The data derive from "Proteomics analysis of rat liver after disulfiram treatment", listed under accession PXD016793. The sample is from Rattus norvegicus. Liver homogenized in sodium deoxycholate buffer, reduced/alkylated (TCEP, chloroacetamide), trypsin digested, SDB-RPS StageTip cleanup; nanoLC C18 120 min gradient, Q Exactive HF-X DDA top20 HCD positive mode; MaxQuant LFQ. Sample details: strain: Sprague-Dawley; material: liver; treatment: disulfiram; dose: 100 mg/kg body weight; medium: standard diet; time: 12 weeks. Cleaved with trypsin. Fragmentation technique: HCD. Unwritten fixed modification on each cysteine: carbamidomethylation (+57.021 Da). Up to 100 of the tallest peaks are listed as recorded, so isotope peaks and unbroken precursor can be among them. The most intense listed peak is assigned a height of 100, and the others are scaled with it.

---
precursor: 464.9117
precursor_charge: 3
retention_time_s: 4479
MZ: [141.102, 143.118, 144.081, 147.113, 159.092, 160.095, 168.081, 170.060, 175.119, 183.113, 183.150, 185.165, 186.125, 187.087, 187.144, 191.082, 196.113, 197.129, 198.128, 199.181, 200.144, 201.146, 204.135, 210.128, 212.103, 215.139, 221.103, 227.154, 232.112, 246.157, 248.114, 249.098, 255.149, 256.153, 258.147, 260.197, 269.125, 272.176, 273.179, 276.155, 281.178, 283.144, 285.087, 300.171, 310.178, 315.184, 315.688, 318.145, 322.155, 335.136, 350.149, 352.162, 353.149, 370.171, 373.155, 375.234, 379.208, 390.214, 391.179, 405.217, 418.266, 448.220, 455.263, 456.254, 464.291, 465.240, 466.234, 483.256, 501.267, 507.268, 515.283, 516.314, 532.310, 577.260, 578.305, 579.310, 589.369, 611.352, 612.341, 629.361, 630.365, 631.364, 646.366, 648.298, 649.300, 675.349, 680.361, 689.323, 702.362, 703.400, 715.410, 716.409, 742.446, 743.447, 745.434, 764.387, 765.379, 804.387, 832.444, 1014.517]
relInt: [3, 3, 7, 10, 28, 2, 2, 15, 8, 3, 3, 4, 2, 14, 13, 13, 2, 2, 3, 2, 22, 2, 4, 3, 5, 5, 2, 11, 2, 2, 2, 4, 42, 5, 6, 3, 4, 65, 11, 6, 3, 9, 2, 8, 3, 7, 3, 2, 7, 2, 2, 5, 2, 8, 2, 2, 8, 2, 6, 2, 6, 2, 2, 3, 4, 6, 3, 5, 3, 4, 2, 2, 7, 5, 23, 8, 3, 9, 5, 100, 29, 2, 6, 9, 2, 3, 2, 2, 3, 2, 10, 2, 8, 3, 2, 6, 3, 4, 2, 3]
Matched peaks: y1 +K at 147.113 | y2 +E at 276.155 | y3 +D at 391.179 | y4 +W at 577.260 | y5 +A at 648.298 | y7 +GV at 804.387 | y9 +PL at 1014.517 | b3 +LQH at 379.208 | b6 +PLG at 646.366 | b7 +V at 745.434 | y2-H2O at 258.147 | y3-H2O++ at 187.087 | imm. W at 159.092 | imm. W iso1 at 160.095 | y5 iso1 at 649.300
Sequence: LQHPLGVAWDEK
P(correct): 90%
Molecular formula: C64H97N17O18; Bond coverage: 8 of 11; Source protein: NHL repeat containing 2 (Nhlrc2, A0ABK0M4I3); Position in protein: 474-485; Order taken from the database: L1-H3, P4-L5
Probably co-isolated: WLPNGTLK, 2+, precursor 464.77. Ions: y2 at 260.197 | b2 at 300.171 | y4 at 418.266 | y5 at 532.310 | y6 at 629.361 | y7 at 742.446